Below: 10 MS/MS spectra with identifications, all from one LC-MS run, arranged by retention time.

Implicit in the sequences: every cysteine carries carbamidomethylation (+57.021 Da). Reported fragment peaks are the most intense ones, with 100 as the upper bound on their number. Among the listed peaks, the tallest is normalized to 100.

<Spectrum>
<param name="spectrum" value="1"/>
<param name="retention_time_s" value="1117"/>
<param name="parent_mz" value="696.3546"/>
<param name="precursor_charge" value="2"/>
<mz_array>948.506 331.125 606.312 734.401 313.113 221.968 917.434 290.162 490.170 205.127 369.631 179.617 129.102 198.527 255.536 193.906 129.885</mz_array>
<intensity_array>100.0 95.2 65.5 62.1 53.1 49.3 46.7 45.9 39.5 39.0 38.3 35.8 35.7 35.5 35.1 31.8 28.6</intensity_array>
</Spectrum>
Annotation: 606.312 = y5, 734.401 = y6 +K, 948.506 = y8 +VD, 331.125 = b3 +ESN, 129.102 = y1-18, 313.113 = b3-18
Sequences that fit: {"ESNIVDKTQETK": "90%"}
PTMs: none | Protein: Uncharacterized protein (Fjoh_1831, A5FIV4) | Taxon: Flavobacterium johnsoniae | Stretches of unproven order: E1-N3, V5-D6, T8-K12

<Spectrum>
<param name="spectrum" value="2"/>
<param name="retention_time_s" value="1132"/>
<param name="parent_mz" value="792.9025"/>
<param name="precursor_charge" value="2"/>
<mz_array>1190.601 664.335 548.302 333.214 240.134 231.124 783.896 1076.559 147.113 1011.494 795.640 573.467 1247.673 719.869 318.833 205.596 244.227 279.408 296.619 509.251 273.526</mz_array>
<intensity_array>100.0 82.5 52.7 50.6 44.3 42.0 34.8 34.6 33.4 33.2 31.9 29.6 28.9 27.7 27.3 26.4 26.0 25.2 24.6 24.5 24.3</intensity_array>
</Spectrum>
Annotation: 147.113 = y1 +K, 333.214 = y3 +SV, 548.302 = y5 +TN, 1076.559 = y10, 1190.601 = y11 +N, 664.335 = y12(2+) +H, 509.251 = b4, 719.869 = y13-17(2+), 240.134 = b2-18, 783.896 = p-18(2+)
Sequences that fit: {"EKHNESNVVTNSVK": "90%"}
PTMs: none | Protein: Uncharacterized protein (Fjoh_0601, A5FMD1) | Taxon: Flavobacterium johnsoniae | Stretches of unproven order: E1-K2, E5-V9, T10-N11, S12-V13

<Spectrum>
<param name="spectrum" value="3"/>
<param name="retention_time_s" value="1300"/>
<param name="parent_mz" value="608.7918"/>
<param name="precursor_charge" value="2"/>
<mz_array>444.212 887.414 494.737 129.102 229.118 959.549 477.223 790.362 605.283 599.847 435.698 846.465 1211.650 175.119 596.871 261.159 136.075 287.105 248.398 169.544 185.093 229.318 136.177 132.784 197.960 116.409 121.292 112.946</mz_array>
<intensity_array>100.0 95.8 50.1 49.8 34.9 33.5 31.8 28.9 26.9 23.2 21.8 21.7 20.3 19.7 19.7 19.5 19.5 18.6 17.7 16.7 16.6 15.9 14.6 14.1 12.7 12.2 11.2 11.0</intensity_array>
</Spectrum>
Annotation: 175.119 = y1 +R, 477.223 = y5, 605.283 = y6 +Q, 790.362 = y8 +GQ, 887.414 = y9 +P, 444.212 = y9(2+), 494.737 = y10(2+) +T, 229.118 = b2 +LD, 435.698 = y9-17(2+)
Sequences that fit: {"LDTPGQQGGGMR": "99%"}
PTMs: none | Protein: GLPGLI family protein (Fjoh_1484, A5FJV4) | Taxon: Flavobacterium johnsoniae | Stretches of unproven order: L1-D2, G5-Q6, G8-M11

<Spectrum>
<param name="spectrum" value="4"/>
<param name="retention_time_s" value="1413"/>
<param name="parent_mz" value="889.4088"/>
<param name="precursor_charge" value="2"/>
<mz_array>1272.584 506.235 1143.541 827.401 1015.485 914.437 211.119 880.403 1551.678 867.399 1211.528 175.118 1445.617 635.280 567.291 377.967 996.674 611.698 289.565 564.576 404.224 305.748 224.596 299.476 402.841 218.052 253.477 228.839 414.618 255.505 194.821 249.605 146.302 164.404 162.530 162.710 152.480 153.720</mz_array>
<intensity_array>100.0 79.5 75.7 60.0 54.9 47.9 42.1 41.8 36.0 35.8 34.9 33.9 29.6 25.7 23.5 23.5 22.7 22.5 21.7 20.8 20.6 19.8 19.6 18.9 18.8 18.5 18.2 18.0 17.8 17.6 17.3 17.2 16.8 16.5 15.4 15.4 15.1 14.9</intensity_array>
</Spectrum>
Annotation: 175.118 = y1 +R, 404.224 = y4 +AAS, 567.291 = y5 +Y, 827.401 = y7 +PY, 914.437 = y8 +S, 1015.485 = y9 +T, 1143.541 = y10 +Q, 1272.584 = y11 +E, 506.235 = b4, 635.280 = b5 +E, 1211.528 = b10, 1445.617 = b12 +YA, 211.119 = b2-17, 880.403 = p-18(2+)
Sequences that fit: {"ARYDEQTSPYYAASR": "99%"}
PTMs: none | Protein: Propionyl-CoA carboxylase (Fjoh_2546, A5FGV0) | Taxon: Flavobacterium johnsoniae | Stretches of unproven order: A1-D4, P9-Y10, A13-S14

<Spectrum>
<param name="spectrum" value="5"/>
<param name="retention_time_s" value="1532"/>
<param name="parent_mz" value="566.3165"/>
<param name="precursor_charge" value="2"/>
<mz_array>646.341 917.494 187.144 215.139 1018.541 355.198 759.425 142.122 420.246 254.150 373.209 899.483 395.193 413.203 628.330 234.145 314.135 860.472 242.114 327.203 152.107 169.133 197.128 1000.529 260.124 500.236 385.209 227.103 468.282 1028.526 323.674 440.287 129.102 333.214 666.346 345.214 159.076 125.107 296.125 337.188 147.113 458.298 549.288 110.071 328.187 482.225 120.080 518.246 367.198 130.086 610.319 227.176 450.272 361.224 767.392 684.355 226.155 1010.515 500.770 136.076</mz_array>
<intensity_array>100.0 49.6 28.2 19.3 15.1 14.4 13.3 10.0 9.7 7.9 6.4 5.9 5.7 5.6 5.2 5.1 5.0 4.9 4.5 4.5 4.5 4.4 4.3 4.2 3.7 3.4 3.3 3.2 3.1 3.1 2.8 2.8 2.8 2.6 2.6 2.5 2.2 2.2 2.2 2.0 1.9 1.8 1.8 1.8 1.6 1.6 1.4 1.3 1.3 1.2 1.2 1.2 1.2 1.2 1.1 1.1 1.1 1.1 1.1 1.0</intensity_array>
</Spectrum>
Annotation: 147.113 = y1 +K, 234.145 = y2 +S, 333.214 = y3 +V, 420.246 = y4 +S, 549.288 = y5 +E, 646.341 = y6 +P, 323.674 = y6(2+), 759.425 = y7 +I, 860.472 = y8 +T, 917.494 = y9 +G, 1018.541 = y10 +T, 215.139 = b2 +LT, 373.209 = b4 +GT, 129.102 = y1-18, 130.086 = y1-17, 628.330 = y6-18, 899.483 = y9-18, 1000.529 = y10-18, 500.770 = y10-18(2+), 197.128 = b2-18, 254.150 = b3-18, 355.198 = b4-18, 468.282 = b5-18, 187.144 = a2, 345.214 = a4, 159.076 = int TG, 227.103 = int PE, 242.114 = int TGT-18, 260.124 = int TGT, 296.125 = int PES-18, 314.135 = int PES, 413.203 = int PESV, 500.236 = int PESVS
Sequences that fit: {"LTGTIPESVSK": "99%"}
PTMs: none | Protein: Leucine-rich repeat-containing protein, typical subtype (Fjoh_3247, A5FEV4) | Taxon: Flavobacterium johnsoniae | Stretches of unproven order: none

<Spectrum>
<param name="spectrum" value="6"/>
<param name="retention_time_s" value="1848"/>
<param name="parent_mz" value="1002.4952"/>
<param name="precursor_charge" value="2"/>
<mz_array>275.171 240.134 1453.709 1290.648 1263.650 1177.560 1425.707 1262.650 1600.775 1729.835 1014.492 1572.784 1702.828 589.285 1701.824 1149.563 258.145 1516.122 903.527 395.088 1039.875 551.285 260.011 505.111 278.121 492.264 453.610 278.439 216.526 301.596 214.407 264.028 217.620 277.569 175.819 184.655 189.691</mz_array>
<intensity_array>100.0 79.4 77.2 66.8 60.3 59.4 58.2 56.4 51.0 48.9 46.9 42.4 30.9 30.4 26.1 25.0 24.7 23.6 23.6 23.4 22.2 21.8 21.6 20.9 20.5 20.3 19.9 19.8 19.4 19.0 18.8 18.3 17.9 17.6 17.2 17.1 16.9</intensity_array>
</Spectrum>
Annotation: 275.171 = y2 +KQ, 551.285 = y4 +FE, 1014.492 = b9, 1177.560 = b10 +Y, 589.285 = b10(2+), 1290.648 = b11 +L, 1453.709 = b12 +Y, 1600.775 = b13 +F, 1729.835 = b14 +E, 258.145 = y2-17, 1149.563 = a10, 1262.650 = a11, 1425.707 = a12, 1572.784 = a13, 1701.824 = a14, 1263.650 = a11+i, 1702.828 = a14+i
Sequences that fit: {"LRDVNNSTNYLYFEKQ": "90%"}
PTMs: none | Protein: Hypothetical lipoprotein (Fjoh_0159, A5FNM6) | Taxon: Flavobacterium johnsoniae | Stretches of unproven order: L1-N9, K15-Q16

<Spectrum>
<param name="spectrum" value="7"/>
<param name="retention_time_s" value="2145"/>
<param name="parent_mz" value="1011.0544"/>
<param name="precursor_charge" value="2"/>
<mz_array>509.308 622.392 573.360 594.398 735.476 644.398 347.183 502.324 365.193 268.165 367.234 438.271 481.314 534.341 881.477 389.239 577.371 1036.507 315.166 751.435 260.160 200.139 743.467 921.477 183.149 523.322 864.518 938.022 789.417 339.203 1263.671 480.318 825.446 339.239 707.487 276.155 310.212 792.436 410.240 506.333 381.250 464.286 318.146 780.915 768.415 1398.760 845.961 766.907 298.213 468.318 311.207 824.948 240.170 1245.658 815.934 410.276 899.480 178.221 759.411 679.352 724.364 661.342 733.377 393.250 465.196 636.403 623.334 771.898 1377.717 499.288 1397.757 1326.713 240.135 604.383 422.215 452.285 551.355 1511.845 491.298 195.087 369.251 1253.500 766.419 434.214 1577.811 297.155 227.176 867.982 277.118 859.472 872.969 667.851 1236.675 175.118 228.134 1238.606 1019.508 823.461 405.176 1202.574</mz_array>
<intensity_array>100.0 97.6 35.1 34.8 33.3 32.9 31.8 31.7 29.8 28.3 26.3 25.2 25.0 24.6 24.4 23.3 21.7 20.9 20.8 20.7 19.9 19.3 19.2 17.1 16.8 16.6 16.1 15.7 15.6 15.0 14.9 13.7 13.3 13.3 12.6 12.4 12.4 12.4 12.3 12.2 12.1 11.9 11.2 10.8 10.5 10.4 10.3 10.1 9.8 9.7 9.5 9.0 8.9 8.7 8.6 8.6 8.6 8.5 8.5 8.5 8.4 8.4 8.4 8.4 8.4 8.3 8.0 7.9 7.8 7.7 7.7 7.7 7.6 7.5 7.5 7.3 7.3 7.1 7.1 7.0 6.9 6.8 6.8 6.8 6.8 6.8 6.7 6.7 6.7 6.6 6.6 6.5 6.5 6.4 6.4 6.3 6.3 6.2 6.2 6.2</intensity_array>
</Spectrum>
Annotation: 260.160 = y2 +IQ, 644.398 = y6, 228.134 = b2 +NI, 365.193 = b3 +H, 422.215 = b4 +G, 679.352 = b6 +KE, 792.436 = b7 +L, 921.477 = b8 +E, 1036.507 = b9 +D, 1263.671 = b11 +KV, 1377.717 = b12 +N, 789.417 = b14(2+) +SL, 845.961 = b15(2+) +L, 881.477 = b16(2+) +A, 938.022 = b17(2+) +I, 347.183 = b3-18, 661.342 = b6-18, 1245.658 = b11-18, 623.334 = b11-18(2+), 724.364 = b13-17(2+), 872.969 = b16-17(2+), 200.139 = a2, 297.155 = int GKE-18, 298.213 = int LLA, 315.166 = int GKE
Sequences that fit: {"NIHGKELEDKVNSLLAIQ": "99%"}
PTMs: none | Protein: Alkyl hydroperoxide reductase/ Thiol specific antioxidant/ Mal allergen (Fjoh_3383, A5FEG4) | Taxon: Flavobacterium johnsoniae | Stretches of unproven order: N1-I2, K5-E6, K10-V11, S13-L14

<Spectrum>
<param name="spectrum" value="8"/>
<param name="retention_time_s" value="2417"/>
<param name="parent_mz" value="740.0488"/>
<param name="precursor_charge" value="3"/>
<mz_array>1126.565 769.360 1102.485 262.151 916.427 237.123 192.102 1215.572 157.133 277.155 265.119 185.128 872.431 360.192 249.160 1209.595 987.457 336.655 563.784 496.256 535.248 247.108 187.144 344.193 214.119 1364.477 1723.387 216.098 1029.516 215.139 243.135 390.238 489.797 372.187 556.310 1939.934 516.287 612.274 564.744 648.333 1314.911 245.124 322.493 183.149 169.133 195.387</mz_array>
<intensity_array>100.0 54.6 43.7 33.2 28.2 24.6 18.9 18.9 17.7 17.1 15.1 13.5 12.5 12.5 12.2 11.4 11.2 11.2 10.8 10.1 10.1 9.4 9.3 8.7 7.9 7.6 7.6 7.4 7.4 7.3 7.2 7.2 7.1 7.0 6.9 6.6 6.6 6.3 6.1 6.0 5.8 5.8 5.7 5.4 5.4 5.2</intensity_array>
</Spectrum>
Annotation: 262.151 = y2 +SR, 535.248 = y5 +GTD, 336.655 = y6(2+) +H, 769.360 = y7 +P, 916.427 = y8 +F, 1029.516 = y9 +I, 1126.565 = y10 +P, 563.784 = y10(2+), 185.128 = b2 +AL, 556.310 = b6, 245.124 = y2-17, 1209.595 = y11-64, 157.133 = a2, 214.119 = int NV, 216.098 = int TN, 249.160 = int IY-28, 277.155 = int IY, 372.187 = int GTNV, 390.238 = int IYL
Sequences that fit: {"ALGTNVIYLM[Oxidation]PIFPHGTDSR": "90%"}
PTMs: oxidation on M10 | Protein: Candidate alpha glycosidase Glycoside hydrolase family 13 (Fjoh_1208, A5FKN4) | Taxon: Flavobacterium johnsoniae | Stretches of unproven order: A1-L2, G3-V6, I7-M10, G16-D18, S19-R20

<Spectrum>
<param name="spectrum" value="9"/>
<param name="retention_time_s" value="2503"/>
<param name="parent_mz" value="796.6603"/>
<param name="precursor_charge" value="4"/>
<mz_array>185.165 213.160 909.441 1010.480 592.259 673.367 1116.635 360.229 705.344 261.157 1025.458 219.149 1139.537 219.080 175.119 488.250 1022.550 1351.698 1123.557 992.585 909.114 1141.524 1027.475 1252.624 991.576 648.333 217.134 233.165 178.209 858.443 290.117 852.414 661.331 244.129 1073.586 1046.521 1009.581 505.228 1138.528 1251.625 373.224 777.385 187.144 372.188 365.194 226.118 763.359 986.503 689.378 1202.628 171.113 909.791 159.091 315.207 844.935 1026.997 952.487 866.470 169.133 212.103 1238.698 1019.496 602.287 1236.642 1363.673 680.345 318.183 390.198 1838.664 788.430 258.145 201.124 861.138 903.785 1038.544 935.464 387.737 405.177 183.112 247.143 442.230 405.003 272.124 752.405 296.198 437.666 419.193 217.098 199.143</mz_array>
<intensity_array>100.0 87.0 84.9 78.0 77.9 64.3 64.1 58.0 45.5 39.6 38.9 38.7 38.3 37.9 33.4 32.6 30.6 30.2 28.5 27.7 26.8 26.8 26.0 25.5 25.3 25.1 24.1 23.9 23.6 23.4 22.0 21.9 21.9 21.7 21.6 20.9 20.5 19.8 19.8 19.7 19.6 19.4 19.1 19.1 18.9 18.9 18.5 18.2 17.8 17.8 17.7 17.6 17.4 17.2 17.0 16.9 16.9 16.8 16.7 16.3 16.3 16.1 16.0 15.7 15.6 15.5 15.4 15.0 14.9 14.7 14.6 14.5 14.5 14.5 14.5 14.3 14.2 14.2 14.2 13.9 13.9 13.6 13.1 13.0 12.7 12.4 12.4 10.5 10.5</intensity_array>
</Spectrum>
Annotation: 261.157 = y2 +NK, 390.198 = y3 +E, 505.228 = y4 +D, 592.259 = y5 +S, 705.344 = y6 +I, 852.414 = y7 +F, 909.441 = y8 +G, 1010.480 = y9 +T, 1123.557 = y10 +L, 1026.997 = y18(2+), 909.114 = y24(3+), 213.160 = b2 +VL, 360.229 = b3 +F, 244.129 = y2-17, 372.188 = y3-18, 1252.624 = y11-18, 185.165 = a2, 318.183 = int GFI, 373.224 = int PFK, 442.230 = int KPSE, 488.250 = int PFKD, 602.287 = int PEDFL, 673.367 = int PFKDGK
Sequences that fit: {"VLFVPFKDGKPSEKPEDFLTGFISDENK": "90%"}
PTMs: none | Protein: Glucose/sorbosone dehydrogenase-like protein (Fjoh_0422, A5FMV9) | Taxon: Flavobacterium johnsoniae | Stretches of unproven order: V1-L2, P5-K10, P11-F18, N27-K28

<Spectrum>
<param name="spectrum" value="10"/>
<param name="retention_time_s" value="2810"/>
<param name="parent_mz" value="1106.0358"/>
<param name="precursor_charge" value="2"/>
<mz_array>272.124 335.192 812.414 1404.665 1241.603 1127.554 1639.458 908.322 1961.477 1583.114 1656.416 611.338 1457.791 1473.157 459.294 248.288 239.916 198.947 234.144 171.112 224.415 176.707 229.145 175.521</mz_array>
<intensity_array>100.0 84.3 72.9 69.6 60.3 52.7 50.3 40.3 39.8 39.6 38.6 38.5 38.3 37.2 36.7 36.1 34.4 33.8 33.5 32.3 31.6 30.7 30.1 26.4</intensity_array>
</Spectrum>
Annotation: 234.144 = y2 +SK, 335.192 = y3 +T, 611.338 = y5 +YI, 812.414 = y7 +SN, 1127.554 = y10 +SEV, 1241.603 = y11 +N, 1404.665 = y12 +Y, 272.124 = b3 +GDV
Sequences that fit: {"GDVIQFFYNSEVSNYITSK": "90%"}
PTMs: none | Protein: YD repeat protein (Fjoh_2667, A5FDH9) | Taxon: Flavobacterium johnsoniae | Stretches of unproven order: G1-V3, I4-F7, S10-V12, S13-N14, Y15-I16, S18-K19

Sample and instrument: Taxonomy: Flavobacterium johnsoniae UW101. Experimental condition: strain: UW101; extract: SDS-PAGE gel bands, trypsin digest. Proteins were proteolysed with trypsin. The measurements were made on Orbitrap Fusion Lumos.